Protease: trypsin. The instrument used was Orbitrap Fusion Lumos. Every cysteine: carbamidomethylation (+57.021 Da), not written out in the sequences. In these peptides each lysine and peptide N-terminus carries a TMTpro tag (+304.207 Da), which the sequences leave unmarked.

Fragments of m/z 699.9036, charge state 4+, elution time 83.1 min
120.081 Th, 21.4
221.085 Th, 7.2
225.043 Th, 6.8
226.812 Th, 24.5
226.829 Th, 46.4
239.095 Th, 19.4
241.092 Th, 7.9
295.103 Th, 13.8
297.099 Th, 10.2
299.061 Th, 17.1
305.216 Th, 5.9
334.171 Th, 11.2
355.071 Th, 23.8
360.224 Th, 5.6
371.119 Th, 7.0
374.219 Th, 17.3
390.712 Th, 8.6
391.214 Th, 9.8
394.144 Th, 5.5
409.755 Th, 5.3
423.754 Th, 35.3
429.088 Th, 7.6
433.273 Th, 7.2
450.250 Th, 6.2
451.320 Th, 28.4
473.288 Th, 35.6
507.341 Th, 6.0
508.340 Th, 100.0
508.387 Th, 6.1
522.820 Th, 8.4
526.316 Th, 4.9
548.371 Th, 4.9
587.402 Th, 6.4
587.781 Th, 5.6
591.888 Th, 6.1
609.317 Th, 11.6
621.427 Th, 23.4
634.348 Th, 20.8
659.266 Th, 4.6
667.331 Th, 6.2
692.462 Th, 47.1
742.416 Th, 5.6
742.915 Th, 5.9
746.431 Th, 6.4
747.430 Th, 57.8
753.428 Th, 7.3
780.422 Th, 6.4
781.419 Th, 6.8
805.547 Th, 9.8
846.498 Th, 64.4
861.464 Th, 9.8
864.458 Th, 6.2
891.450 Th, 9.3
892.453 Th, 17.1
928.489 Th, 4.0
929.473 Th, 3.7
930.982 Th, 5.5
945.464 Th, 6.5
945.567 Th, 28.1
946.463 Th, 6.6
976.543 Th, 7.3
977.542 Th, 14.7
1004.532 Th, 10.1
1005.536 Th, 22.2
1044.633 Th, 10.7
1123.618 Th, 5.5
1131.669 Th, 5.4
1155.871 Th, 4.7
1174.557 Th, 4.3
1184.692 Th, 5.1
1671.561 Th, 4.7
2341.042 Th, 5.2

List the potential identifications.
QGSGLVVVSATSGTTNDLIALGK
Confidence: confident, 99%
Runners-up: none

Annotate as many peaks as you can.
508.34 [y2], 846.50 [b6], 747.43 [b5], 692.46 [y4], 451.32 [y1], 945.57 [b7], 621.43 [y3], 634.35 [b4], 1044.63 [b8], 805.55 [y5], 433.27 [b1], 305.22 [whole tag], 1131.67 [b9], 1184.69 [b10-H2O]

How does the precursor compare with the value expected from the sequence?
We calculate m/z 699.9045, so the error is -1.3 ppm.

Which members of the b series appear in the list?
b1, b4, b5, b6, b7, b8 and b9.